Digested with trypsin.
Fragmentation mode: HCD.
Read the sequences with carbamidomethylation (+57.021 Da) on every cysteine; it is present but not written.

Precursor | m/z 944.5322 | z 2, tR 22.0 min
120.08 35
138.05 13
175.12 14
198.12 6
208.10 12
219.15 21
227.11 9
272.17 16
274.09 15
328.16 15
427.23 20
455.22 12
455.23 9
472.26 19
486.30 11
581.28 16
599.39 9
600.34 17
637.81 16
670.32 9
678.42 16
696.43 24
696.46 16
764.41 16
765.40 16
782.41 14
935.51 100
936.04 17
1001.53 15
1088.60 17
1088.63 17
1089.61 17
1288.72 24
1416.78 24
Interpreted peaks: 175.12 y1 | 272.17 y2 | 486.30 y4 | 599.39 y5 | 696.43 y6 | 1088.60 y10 | 1288.72 y12 | 1416.78 y13 | 472.26 b4 | 678.42 y6-H2O | 208.10 b2-H2O | 455.23 b4-NH3 | 670.32 b6-NH3 | 782.41 b7-H2O | 198.12 a2 | 935.51 precursor-H2O^2+ | 120.08 imm F | 1089.61 y10 isotope
Putative peptide: QPFVQSLSSFAPITLPR
ID confidence: 99%
Other possibilities: -
Mass error: +12.9 ppm
Bond coverage: 8 of 16
Order not fixed by the main ion series: Q1-V4, S6-L7, S8-A11, T14-L15